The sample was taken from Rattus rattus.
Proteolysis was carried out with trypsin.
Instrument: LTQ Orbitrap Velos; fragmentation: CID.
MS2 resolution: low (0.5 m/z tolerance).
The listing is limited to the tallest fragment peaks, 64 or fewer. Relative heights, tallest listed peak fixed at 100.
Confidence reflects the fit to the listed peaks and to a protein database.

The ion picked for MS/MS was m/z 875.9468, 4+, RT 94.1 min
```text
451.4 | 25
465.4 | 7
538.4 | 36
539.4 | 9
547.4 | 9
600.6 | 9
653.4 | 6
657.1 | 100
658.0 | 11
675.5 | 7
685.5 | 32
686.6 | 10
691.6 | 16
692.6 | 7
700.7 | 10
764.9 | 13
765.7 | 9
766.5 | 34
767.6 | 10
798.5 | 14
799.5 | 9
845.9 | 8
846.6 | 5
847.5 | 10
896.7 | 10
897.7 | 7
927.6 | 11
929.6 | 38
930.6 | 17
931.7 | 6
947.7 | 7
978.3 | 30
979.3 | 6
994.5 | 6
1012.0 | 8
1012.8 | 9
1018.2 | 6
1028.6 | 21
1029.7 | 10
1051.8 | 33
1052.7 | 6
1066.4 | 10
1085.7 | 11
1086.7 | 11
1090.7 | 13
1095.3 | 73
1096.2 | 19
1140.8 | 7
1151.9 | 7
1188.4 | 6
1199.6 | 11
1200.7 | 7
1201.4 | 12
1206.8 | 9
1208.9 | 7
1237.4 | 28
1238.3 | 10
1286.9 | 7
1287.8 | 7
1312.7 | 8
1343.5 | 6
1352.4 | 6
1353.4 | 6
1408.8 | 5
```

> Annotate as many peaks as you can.
451.4 y1+; 538.4 y2+; 685.5 y3+; 798.5 y4+; 927.6 y5+; 1090.7 y6+; 896.7 y12++; 978.3 y13++; 1051.8 y14++; 1095.3 y15++; 1151.9 y16++; 1208.9 y17++; 1237.4 y18++; 1286.9 y19++; 653.4 b3+; 766.5 b4+; 929.6 b5+; 1028.6 b6+; 1199.6 b8+; 600.6 b8++; 1312.7 b9+; 657.1 b9++; 700.7 b10++; 1352.4 b20++; 1408.8 b21++; 947.7 b14-H2O++; 1140.8 b17-H2O++; 1085.7 b7+ or b16++; 539.4 y2+ iso1; 686.6 y3+ iso1; 767.6 b4+ iso1; 799.5 y4+ iso1; 930.6 b5+ iso1; 1029.7 b6+ iso1; 1200.7 b8+ iso1

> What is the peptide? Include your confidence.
{"[+304.2054]-SC[+57.0215]TLYVGNLSFYTTEEQIYELFSK[+304.2054]": "99%"}

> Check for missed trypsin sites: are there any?
There are none.